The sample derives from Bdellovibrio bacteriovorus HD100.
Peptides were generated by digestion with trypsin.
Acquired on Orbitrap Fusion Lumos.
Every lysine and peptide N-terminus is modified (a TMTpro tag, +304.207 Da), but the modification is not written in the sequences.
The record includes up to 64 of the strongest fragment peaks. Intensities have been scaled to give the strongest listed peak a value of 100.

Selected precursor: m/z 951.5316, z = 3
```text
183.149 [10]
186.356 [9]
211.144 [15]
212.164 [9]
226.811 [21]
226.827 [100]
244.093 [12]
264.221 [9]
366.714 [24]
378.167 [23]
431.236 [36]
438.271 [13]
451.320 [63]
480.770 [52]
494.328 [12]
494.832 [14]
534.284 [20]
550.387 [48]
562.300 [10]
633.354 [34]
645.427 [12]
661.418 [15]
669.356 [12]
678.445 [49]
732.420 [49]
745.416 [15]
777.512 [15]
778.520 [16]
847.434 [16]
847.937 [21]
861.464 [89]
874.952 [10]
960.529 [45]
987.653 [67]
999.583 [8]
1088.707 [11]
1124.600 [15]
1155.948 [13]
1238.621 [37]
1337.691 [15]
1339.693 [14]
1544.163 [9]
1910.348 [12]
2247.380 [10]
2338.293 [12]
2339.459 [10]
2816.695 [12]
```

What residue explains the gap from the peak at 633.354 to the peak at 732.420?
The separation is 99.066, consistent with valine (V) at residue mass 99.068.

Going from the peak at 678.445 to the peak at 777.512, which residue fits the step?
The residue mass of valine (V) is 99.068, which matches the gap of 99.067.

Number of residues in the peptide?
Its length is 20 residues.

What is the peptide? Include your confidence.
NDVVEVYDVLNEATPLVQVK (99%)

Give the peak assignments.
- 451.320: y1
- 550.387: y2
- 678.445: y3
- 777.512: y4
- 987.653: y6
- 494.328: y6^2+
- 1088.707: y7
- 534.284: b2
- 633.354: b3
- 732.420: b4
- 861.464: b5
- 960.529: b6
- 1238.621: b8
- 1337.691: b9
- 661.418: y3-NH3
- 183.149: PL-CO internal
- 211.144: PL internal
- 244.093: NE internal
- 378.167: VYD internal
- 438.271: PLVQ internal
- 494.832: y6^2+ iso1

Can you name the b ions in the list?
b2, b3, b4, b5, b6, b8 and b9.